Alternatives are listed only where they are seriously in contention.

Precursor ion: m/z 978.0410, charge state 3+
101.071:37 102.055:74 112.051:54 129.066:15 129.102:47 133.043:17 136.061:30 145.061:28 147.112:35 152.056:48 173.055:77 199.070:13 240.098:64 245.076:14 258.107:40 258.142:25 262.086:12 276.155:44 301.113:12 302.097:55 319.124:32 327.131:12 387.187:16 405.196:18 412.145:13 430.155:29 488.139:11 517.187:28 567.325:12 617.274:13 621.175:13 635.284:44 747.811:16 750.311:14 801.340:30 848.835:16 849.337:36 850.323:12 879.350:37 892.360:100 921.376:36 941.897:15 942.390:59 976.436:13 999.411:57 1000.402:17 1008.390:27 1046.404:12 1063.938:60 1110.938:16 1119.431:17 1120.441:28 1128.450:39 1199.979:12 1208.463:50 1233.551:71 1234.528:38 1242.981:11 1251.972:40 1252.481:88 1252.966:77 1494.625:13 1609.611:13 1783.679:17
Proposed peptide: GDEQSC(+57.02)EEDVSSDTC(+57.02)PKEEDTEEEK (0.99)
Precursor mass error: -0.6 ppm | Protein match: BLOC-2 complex member HPS5 (HPS5, Q9UPZ3) | Location: 574-598 | Species: Homo sapiens | Order not shown by the fragments: G1-D2, S12-D13, T14-C15, P16-K17, T21-E22
Assigned peaks:
| m/z | ion |
|---|---|
| 147.11 | y1 |
| 276.16 | y2 |
| 405.20 | y3 |
| 635.28 | y5 |
| 750.31 | y6 |
| 879.35 | y7 |
| 1008.39 | y8 |
| 1233.55 | y10 |
| 617.27 | y10++ |
| 1494.63 | y12 |
| 747.81 | y12++ |
| 848.84 | y14++ |
| 892.36 | y15++ |
| 941.90 | y16++ |
| 999.41 | y17++ |
| 1063.94 | y18++ |
| 1128.45 | y19++ |
| 1208.46 | y20++ |
| 1251.97 | y21++ |
| 173.06 | b2 |
| 302.10 | b3 |
| 430.16 | b4 |
| 517.19 | b5 |
| 129.10 | y1-H2O |
| 258.14 | y2-H2O |
| 387.19 | y3-H2O |
| 1119.43 | y19-H2O++ |
| 1242.98 | y21-H2O++ |
| 412.15 | b4-H2O |
| 145.06 | a2 |
| 240.10 | int. EQ-H2O |
| 245.08 | int. DE |
| 258.11 | int. EQ |
| 262.09 | int. TC(+57.02) |
| 101.07 | imm Q |
| 102.06 | imm E |
| 133.04 | imm C(cam) |
| 1252.48 | y21++ isotope |

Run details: In terms of species, the sample is from Homo sapiens. Sample details: run type: fraction series; strain: HCCLM3; material: cells; health: hepatocellular carcinoma; method: Q Exactive, data-dependent LC-MS/MS. Tandem mass spectra were obtained by HCD.